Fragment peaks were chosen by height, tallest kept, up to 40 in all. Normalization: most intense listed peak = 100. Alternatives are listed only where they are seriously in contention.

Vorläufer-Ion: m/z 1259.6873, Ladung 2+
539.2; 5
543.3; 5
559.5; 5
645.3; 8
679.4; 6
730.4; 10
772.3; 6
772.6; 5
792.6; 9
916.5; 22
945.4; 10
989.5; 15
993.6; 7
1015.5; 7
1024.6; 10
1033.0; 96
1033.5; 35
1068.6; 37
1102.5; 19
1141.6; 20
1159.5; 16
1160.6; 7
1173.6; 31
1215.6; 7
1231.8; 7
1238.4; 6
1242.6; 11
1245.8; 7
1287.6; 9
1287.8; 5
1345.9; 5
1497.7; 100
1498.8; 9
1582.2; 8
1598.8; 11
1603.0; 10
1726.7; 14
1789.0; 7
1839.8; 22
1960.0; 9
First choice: VVAIAPGAIQTPINASVWGNPDSLK
Confidence in the match: near certain
Alternatives: nothing close
PTMs: none; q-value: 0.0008; Precursor neutral mass: 2517.360 Da
Annotation: 730.4 y7 | 916.5 y8 | 1015.5 y9 | 1102.5 y10 | 1173.6 y11 | 1287.6 y12 | 1497.7 y14 | 1598.8 y15 | 1726.7 y16 | 1839.8 y17 | 1033.0 y20^2+ | 1068.6 y21^2+ | 679.4 b8 | 792.6 b9 | 1231.8 b13 | 1345.9 b14 | 1603.0 b17 | 1789.0 b18 | 1960.0 b20 | 993.6 a11 | 1498.8 y14 iso1

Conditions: Recorded for this sample: organism: Sulfobacillus thermosulfidooxidans; strain: DSM 9293; genome: GCF_900176145.1; material: planktonic cells. Enzyme: trypsin. MS instrument: LTQ Orbitrap Elite. Low-resolution MS/MS; allow 0.5 m/z on fragment masses.